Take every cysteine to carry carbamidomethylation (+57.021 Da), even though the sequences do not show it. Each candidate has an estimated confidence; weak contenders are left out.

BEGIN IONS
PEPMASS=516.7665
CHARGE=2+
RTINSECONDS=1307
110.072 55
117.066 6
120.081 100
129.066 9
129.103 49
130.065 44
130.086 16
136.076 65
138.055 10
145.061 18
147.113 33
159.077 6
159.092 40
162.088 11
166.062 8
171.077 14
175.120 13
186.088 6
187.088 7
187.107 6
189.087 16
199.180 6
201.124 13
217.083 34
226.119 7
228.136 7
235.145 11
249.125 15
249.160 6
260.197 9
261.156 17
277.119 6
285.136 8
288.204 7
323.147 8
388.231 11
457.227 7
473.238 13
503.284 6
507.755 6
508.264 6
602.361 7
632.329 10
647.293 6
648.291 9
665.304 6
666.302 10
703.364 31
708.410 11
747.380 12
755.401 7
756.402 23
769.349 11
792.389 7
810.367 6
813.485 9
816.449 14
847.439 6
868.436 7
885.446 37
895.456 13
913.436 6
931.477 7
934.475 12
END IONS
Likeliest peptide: TDIAEELNK
Match probability: 99%
Molecular formula: C43H73N11O18 | Share of listed intensity explained: 24% | Backbone bonds with an ion: 7 of 8 | Measured neutral mass: 1031.518 Da
Labelled peaks: y1-H2O at 129.10 | y1-NH3 at 130.09 | y1 at 147.11 | a2 at 189.09 | b2 at 217.08 | y2 at 261.16 | y4 at 503.28 | precursor-H2O^2 at 507.76 | y5 at 632.33 | y6 at 703.36 | y7 at 816.45 | y8 at 931.48

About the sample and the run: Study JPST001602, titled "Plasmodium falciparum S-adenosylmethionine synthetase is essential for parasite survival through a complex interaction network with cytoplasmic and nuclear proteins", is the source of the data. Experimental condition: organism: Plasmodium falciparum; strain: NF54; extract: streptavidin pull-down of biotinylated proteins; method: nanoLC-MS/MS Orbitrap Exploris 480 DDA positive mode. Proteins were digested with trypsin. Fragmentation: HCD.